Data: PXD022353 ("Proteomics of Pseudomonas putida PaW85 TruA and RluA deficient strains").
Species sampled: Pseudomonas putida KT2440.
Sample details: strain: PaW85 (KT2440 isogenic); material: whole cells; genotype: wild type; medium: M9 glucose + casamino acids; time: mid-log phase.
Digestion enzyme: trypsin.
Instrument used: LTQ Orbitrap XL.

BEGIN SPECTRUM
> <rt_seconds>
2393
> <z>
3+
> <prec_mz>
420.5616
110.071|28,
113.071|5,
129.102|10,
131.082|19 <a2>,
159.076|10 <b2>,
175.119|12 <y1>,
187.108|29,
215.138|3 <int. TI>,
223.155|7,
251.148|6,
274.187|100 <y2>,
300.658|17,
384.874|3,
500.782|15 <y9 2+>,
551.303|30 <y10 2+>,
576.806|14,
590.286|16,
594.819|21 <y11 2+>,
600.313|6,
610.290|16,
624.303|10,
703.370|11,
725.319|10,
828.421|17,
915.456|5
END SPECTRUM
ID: ASTIRPSGTDVR
Match probability: 65%
Runners-up: ASTLRPSGTDVR (confidence 25%)
Precursor neutral mass: 1258.663 Da